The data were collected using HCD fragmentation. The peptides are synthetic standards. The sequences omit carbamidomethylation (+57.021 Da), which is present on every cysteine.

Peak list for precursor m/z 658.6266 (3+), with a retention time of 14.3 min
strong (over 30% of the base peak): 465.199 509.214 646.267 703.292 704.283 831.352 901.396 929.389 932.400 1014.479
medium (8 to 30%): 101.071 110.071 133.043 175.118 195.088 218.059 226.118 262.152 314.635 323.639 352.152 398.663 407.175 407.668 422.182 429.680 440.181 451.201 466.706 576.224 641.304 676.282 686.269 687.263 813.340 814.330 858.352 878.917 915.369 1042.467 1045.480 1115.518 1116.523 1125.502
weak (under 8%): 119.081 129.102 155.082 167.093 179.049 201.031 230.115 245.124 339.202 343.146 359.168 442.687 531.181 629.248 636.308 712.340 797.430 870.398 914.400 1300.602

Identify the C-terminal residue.
It is arginine (R).

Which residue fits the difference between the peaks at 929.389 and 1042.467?
A residue mass of 113.084, that of leucine or isoleucine (L/I), matches the observed gap of 113.078.

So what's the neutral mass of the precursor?
1972.858 Da = 3 × (m/z − 1.00728).

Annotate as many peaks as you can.
  101.07 immonium Q
  110.07 immonium H
  133.04 immonium C(cam)
  155.08 int(PG)
  167.09 int(GH-CO)
  175.12 y1
  195.09 int(GH)
  218.06 b2
  226.12 int(QP)
  230.12 int(TQ)
  245.12 y2-NH3
  262.15 y2
  314.64 y5-H2O²⁺
  323.64 y5²⁺
  339.20 int(PGAL)
  343.15 y6-H2O²⁺
  352.15 y6²⁺
  359.17 int(SDR)
  407.18 y7-H2O²⁺
  407.67 y7-NH3²⁺
  422.18 y3
  429.68 b8²⁺
  465.20 b9²⁺
  466.71 y8²⁺
  509.21 y4
  576.22 b5
  629.25 y5-NH3
  646.27 y5
  676.28 a6
  686.27 b6-H2O
  687.26 b6-NH3
  703.29 y6
  704.28 b6
  813.34 y7-H2O
  814.33 y7-NH3
  831.35 y7
  858.35 b8
  870.40 y16-NH3²⁺
  878.92 y16²⁺
  901.40 a9
  914.40 y8-H2O
  915.37 y8-NH3
  929.39 b9
  932.40 y8
  1014.48 a10
  1042.47 b10
  1045.48 y9
  1116.52 y10
  1125.50 b11-H2O

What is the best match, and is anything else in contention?
GCSDRQPGALTQGHSCSR (0.99)

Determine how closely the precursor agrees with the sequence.
The error is -0.6 ppm, given a calculated m/z of 658.6270.

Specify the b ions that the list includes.
b2, b5, b6, b8, b9 and b10.

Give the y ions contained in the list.
y1, y2, y3, y4, y5, y6, y7, y8, y9, y10 and y16.

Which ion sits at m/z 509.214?
The m/z 509.214 peak is y4, meaning the last 4 residues (SCSR), charge 1+.